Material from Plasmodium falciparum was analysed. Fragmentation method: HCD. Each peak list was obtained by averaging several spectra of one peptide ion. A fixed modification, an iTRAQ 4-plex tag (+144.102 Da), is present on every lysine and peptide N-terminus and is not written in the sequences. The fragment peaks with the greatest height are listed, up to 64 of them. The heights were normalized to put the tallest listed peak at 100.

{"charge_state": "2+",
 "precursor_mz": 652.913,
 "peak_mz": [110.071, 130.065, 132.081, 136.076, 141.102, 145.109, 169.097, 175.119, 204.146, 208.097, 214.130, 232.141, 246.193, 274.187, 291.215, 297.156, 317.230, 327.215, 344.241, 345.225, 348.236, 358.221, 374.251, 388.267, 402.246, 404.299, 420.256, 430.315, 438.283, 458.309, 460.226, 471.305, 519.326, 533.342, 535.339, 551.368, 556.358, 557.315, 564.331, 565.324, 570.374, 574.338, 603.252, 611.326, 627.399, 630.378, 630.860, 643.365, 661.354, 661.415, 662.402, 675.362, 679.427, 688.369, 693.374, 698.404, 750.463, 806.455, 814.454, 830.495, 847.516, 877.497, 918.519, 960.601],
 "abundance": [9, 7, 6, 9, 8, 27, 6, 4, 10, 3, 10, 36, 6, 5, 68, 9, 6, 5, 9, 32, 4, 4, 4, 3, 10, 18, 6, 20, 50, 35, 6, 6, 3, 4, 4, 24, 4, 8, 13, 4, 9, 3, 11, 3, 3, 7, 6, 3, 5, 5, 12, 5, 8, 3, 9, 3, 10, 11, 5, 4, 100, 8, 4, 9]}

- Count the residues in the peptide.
  9 residues long.

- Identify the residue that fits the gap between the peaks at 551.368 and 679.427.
  Measured gap 128.059 versus residue mass 128.059: a match to glutamine (Q).

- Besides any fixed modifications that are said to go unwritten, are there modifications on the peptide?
  Nope.

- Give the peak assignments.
  291.215: y1 +K
438.283: y2 +F
551.368: y3 +L
679.427: y4 +Q
750.463: y5 +A
847.516: y6 +P
960.601: y7 +L
232.141: b1 +S
345.225: b2 +I
458.309: b3 +L
274.187: y1-NH3
661.415: y4-H2O
662.402: y4-NH3
830.495: y6-NH3
327.215: b2-H2O
204.146: a1
317.230: a2
430.315: a3
141.102: int PA-CO
169.097: int PA
297.156: int PAQ
557.315: int PAQLF
145.109: tag ion

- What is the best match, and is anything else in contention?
  1. SILPAQLFK, 0.99